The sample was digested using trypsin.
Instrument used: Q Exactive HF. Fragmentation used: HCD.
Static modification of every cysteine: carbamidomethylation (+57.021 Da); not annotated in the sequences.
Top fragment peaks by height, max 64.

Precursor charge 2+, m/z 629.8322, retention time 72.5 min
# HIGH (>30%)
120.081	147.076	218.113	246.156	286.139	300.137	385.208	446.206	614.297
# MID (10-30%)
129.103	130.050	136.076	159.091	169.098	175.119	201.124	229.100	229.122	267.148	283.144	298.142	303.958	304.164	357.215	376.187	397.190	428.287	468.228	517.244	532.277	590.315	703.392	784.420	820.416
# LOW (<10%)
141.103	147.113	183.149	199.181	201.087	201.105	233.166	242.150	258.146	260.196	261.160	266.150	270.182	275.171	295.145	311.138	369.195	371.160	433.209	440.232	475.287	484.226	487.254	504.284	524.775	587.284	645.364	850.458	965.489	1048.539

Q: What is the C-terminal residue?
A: Glutamine, i.e. Q.

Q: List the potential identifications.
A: DLGVFIPAPMAQ
How sure: 99%
Competing matches: -

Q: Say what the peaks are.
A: 147.076 = y1, 218.113 = y2, 446.206 = y4, 517.244 = y5, 614.297 = y6, 229.122 = b2, 286.139 = b3, 385.208 = b4, 532.277 = b5, 645.364 = b6, 130.050 = y1-NH3, 201.087 = y2-NH3, 201.124 = a2, 258.146 = a3, 357.215 = a4, 504.284 = a5, 141.103 = int PA-CO, 169.098 = int PA, 201.105 = int PM-CO, 229.100 = int PM, 233.166 = int FI-CO, 261.160 = int FI, 266.150 = int PAP, 270.182 = int LGV, 300.137 = int APM, 304.164 = int GVF, 397.190 = int PAPM, 468.228 = int PAPMA, 120.081 = immonium F

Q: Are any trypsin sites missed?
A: No missed sites.

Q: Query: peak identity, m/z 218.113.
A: The ion at m/z 218.113 is y2, corresponding to the last 2 residues (AQ), charge 1+.

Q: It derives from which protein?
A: Eukaryotic translation initiation factor 4 gamma 2 (EIF4G2, P78344), residues 333 to 344.

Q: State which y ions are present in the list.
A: y1, y2, y4, y5 and y6.